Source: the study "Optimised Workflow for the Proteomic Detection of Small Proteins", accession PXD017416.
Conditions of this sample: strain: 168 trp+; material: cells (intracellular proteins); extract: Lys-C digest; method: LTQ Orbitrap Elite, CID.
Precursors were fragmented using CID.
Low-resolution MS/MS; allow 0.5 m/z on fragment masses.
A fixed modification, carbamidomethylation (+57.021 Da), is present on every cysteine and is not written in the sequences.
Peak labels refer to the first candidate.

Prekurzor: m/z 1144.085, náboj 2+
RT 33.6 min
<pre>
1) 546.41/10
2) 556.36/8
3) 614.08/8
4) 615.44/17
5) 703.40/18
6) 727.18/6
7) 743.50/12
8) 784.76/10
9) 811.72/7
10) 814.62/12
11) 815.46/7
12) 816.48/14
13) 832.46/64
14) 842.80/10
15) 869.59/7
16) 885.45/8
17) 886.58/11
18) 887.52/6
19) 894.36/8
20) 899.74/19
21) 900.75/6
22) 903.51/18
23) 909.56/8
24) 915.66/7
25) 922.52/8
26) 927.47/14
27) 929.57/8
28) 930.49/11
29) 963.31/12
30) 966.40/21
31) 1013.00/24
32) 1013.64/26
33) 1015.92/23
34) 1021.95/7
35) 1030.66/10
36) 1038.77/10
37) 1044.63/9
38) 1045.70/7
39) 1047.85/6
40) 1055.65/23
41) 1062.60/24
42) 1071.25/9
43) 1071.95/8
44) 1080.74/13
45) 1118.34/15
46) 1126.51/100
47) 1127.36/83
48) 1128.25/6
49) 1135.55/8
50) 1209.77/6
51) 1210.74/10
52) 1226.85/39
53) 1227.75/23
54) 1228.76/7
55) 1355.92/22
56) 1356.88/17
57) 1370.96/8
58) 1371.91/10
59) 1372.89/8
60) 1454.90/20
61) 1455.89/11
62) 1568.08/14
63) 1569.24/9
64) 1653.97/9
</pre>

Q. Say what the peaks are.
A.
* 546.41 = y5
* 614.08 = y12(2+)
* 703.40 = b6-17
* 784.76 = y15(2+)
* 816.48 = b7-17
* 842.80 = y8
* 899.74 = y9
* 900.75 = y9 isotope
* 915.66 = b8-17
* 922.52 = y17(2+)
* 966.40 = y18(2+)
* 1015.92 = y19(2+)
* 1038.77 = y10-17
* 1044.63 = b9-17
* 1045.70 = b9-17 isotope
* 1055.65 = y10
* 1071.25 = b20(2+) or y20-18(2+)
* 1135.55 = prec-18(2+)
* 1209.77 = y12-17
* 1226.85 = y12
* 1227.75 = y12 isotope
* 1355.92 = y13
* 1356.88 = y13 isotope
* 1370.96 = b12-18
* 1371.91 = b12-17
* 1372.89 = b12-17 isotope
* 1454.90 = y14
* 1455.89 = y14 isotope
* 1568.08 = y15
* 1569.24 = y15 isotope
* 1653.97 = b15-17

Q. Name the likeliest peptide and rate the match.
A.
1. QEVSFEIVEGNRGPQASNVVK [very strong]

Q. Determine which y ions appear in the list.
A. y5, y8, y9, y10, y12, y13, y14, y15, y17, y18 and y19.

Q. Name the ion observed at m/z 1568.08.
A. The signal at m/z 1568.08 corresponds to y15, namely the last 15 residues (IVEGNRGPQASNVVK), charge 1+.

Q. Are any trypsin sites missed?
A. Total missed: 1 (after R12).